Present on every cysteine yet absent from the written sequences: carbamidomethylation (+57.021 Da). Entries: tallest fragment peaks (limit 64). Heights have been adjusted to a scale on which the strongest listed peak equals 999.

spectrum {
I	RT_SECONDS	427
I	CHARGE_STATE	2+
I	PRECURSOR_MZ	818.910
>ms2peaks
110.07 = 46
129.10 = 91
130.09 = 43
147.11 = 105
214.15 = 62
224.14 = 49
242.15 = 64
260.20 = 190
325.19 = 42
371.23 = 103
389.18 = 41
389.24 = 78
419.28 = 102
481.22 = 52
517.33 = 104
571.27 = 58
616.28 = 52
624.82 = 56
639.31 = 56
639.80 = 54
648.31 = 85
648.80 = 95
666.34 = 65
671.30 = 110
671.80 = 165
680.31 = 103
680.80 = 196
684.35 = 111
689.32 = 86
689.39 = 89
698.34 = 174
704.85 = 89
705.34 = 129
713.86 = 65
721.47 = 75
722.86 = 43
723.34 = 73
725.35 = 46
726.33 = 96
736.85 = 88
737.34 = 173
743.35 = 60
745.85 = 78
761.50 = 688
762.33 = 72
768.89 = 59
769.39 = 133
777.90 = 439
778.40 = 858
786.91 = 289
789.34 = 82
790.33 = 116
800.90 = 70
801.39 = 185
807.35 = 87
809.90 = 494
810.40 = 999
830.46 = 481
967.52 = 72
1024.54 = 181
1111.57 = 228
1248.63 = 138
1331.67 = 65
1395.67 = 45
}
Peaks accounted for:
Imm-H	110.07
y1-H2O	129.10
y1-NH3	130.09
y1	147.11
a2	214.15
b2-H2O	224.14
b2	242.15
y2	260.20
b3-CH4SO	325.19
y3-H2O	371.23
b3	389.18
y3	389.24
y4	517.33
internal PSEKE	571.27
b11-NH3++	616.28
y11++	624.82
y12-CH4SO++	666.34
b12-H2O++	680.31
b12-NH3++	680.80
internal PSEKEI	684.35
y12++	698.34
b13-H2O++	736.85
b13-NH3++	737.34
b7-CH4SO	743.35
b13++	745.85
parent-CH4SO++	786.91
b7-H2O	789.34
b7-NH3	790.33
b7	807.35
parent-H2O++	809.90
parent-NH3++	810.40
y7	830.46
y8	967.52
y9	1024.54
y10	1111.57
y11	1248.63
y12-CH4SO	1331.67
y12	1395.67
Possible peptides:
1. QLM[Oxidation]HSGHPSEKEIK [99%]
Mods: oxidation on M3
Theoretical neutral mass: 1635.8039 Da
Share of listed intensity explained: 58%
Bonds covered: 10 of 13
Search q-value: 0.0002
Source protein: Spectrin beta chain, non-erythrocytic 1 (SPTBN1, Q01082)
Location: 914-927
Species: Homo sapiens
Neutral mass: 1635.805 Da

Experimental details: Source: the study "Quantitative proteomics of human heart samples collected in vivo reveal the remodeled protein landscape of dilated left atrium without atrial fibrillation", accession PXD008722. The analysed material came from Homo sapiens. Sample conditions: material: right atrium biopsy; clinical group: mitral valve regurgitation; fraction: 9. Protease used: trypsin. Fragmentation: HCD; instrument: Q Exactive.